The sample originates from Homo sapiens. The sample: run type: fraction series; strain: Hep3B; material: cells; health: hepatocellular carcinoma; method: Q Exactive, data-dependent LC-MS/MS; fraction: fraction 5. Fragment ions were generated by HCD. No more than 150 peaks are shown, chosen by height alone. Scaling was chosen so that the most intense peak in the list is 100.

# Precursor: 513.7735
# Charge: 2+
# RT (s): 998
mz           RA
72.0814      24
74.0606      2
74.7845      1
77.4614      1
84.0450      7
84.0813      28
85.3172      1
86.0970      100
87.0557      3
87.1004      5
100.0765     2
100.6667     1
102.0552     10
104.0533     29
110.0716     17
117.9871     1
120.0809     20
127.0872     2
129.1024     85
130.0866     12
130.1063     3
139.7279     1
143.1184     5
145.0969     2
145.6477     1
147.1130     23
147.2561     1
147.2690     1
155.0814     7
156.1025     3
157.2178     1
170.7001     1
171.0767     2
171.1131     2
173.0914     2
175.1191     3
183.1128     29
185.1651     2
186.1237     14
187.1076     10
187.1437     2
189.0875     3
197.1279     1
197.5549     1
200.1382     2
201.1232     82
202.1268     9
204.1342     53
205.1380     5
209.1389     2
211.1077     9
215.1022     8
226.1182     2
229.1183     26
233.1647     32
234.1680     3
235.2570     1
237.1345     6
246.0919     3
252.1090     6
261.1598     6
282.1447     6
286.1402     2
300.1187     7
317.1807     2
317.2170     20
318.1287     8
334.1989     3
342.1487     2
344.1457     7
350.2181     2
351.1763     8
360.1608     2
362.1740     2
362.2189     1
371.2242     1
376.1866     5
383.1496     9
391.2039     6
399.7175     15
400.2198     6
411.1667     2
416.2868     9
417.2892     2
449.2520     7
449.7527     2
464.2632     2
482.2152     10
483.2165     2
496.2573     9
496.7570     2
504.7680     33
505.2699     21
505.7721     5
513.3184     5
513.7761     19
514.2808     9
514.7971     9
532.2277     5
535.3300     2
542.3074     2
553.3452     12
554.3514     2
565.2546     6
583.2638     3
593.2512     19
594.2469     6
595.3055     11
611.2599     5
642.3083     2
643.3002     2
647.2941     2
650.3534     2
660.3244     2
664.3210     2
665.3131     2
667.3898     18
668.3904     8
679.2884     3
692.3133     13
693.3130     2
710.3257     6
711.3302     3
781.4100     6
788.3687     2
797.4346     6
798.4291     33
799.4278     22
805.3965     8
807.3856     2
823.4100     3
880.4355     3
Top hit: EVMNHVLGK
Conf.: 0.99
Alternatives: none close
Mods: none
Calculated mass: 1025.5328 Da
Mass error: -0.3 ppm
Intensity explained: 77%
Bonds covered: 8 of 8
Protein match: Villin-1 (VIL1, P09327)
Neutral mass: 1025.532 Da
Matched peaks: 72.08 immonium V, 84.05 immonium E-H2O, 84.08 immonium K-NH3, 86.10 immonium L/I, 87.06 immonium N, 87.10 immonium L/I iso1, 102.06 a1, 104.05 immonium M, 110.07 immonium H, 129.10 y1-H2O, 130.09 y1-NH3, 130.11 y1-H2O iso1, 143.12 internal-LG-CO, 147.11 y1, 171.11 internal-LG, 186.12 y2-H2O, 187.11 y2-NH3, 201.12 a2, 202.13 a2 iso1, 204.13 y2, 205.14 y2 iso1, 209.14 internal-HV-CO, 211.11 b2-H2O, 229.12 b2, 237.13 internal-HV, 246.09 internal-MN, 252.11 internal-NH, 317.22 y3, 334.20 y6^2, 342.15 b3-H2O, 350.22 internal-HVL, 351.18 internal-NHV, 360.16 b3, 383.15 internal-MNH, 391.20 y7-NH3^2, 399.72 y7^2, 400.22 y7^2 iso1, 416.29 y4, 417.29 y4 iso1, 449.25 y8^2, 449.75 y8^2 iso1, 464.26 internal-NHVL, 482.22 internal-VMNH, 483.22 internal-VMNH iso1, 504.77 precursor-H2O^2, 505.27 precursor-H2O^2 iso1, 505.77 precursor-H2O^2 iso2, 513.78 precursor^2, 514.28 precursor^2 iso1, 553.35 y5, 554.35 y5 iso1, 583.26 a5, 593.25 b5-H2O, 611.26 b5, 667.39 y6, 668.39 y6 iso1, 692.31 b6-H2O, 693.31 b6-H2O iso1, 710.33 b6, 711.33 b6 iso1, 781.41 y7-NH3, 798.43 y7, 799.43 y7 iso1, 805.40 b7-H2O, 823.41 b7, 880.44 b8